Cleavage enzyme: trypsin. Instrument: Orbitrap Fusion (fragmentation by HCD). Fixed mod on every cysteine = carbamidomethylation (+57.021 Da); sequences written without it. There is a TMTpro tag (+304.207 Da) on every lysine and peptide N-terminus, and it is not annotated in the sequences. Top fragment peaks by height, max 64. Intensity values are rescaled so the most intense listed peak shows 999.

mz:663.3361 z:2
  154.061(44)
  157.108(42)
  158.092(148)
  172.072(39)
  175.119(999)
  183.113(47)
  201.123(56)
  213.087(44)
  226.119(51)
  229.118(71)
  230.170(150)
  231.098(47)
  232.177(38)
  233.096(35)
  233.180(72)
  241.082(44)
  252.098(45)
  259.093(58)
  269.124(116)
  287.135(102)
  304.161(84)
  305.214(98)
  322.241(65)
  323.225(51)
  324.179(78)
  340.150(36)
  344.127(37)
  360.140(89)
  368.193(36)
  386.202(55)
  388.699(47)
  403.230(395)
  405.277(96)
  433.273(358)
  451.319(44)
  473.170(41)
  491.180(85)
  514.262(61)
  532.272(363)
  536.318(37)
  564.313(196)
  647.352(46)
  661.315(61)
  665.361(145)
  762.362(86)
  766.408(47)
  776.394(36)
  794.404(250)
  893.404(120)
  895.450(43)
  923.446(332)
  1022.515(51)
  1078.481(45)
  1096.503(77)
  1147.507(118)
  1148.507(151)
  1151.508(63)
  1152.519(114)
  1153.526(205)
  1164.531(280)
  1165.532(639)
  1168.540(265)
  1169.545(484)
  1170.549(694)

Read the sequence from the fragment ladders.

In neutral form, the 2+ precursor at m/z 663.3361 has a mass of 1324.658 Da.

Starting from water plus a proton (19.018), the y series reads from the C-terminus:
y1 175.119: +156.101 = R
y2 304.161: +129.042 = E
y3 403.230: +99.069 = V
y4 532.272: +129.042 = E
y5 661.315: +129.043 = E
y6 762.362: +101.047 = T
y7 893.404: +131.042 = M
MH+ exceeds the last y ion by 432.26, corresponding to Q with the terminal +304.21

b-ion ladder, read starting at the N-terminus, from a single proton (1.007):
b1 433.273: +432.266 = Q with the terminal +304.21
b2 564.313: +131.040 = M
b3 665.361: +101.048 = T
b4 794.404: +129.043 = E
b5 923.446: +129.042 = E
b6 1022.515: +99.069 = V
From: last b ion; to: whole peptide (MH+ - H2O); difference: 285.14 = perhaps E + R, or V + W (order unknown)

Assigned peptide QMTEEVER, theoretical mass 1324.662 Da.

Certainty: confident
Peak identities: {"y1-H2O": 157.11, "y1-NH3": 158.09, "y1": 175.12, "int. EV-CO": 201.12, "int. TE-H2O": 213.09, "int. EV": 229.12, "int. TE": 231.10, "int. MT": 233.10, "int. EE-H2O": 241.08, "int. EE": 259.09, "y2-NH3": 287.14, "y2": 304.16, "intact tag": 305.21, "int. TEE": 360.14, "y3-NH3": 386.20, "y3": 403.23, "a1": 405.28, "b1": 433.27, "int. MTEE": 491.18, "y4-H2O": 514.26, "y4": 532.27, "a2": 536.32, "b2": 564.31, "b3-H2O": 647.35, "y5": 661.32, "b3": 665.36, "y6": 762.36, "a4": 766.41, "b4-H2O": 776.39, "b4": 794.40, "y7": 893.40, "a5": 895.45, "b5": 923.45, "b6": 1022.52}